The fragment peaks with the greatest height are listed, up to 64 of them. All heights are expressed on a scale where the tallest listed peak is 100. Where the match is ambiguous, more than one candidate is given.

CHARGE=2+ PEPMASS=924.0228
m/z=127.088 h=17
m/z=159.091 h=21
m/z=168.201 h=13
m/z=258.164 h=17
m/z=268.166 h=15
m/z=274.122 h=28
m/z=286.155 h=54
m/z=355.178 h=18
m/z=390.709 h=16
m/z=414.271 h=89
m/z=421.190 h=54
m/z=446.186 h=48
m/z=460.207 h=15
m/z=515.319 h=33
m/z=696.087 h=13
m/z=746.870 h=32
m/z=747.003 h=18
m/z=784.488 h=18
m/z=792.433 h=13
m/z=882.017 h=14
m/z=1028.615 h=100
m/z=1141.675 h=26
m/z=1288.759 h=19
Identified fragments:
  414.271 y(4)
  515.319 y(5) +T
  784.488 y(8) +GLV
  1028.615 y(10) +PF
  1288.759 y(12) +FL
  286.155 b(2) +VW
  446.186 b(3) +C[Carbamidomethyl]
  268.166 PGI internal
  274.122 C[Carbamidomethyl]L internal
  421.190 C[Carbamidomethyl]LF internal
  159.091 immonium W
Possible identities:
  VWC[Carbamidomethyl]LFLPFGLVTPGIK | 99%
Chemical formula: C92H139N19O19S | Error: +5.1 ppm | Intensity explained: 69% | Order not shown by the fragments: V1-W2, F5-L6, P7-F8, G9-V11, P13-K16

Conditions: Sample species: Toxoplasma gondii RH. Sample details: strain: RH TIR1; material: tachyzoites grown in human foreskin fibroblasts; genotype: parental (RHTIR1); treatment: no auxin (IAA); time: 48 h post-infection; extract: anti-HA immunoprecipitate. Protease: trypsin. Instrument: Q Exactive HF (fragmentation by HCD).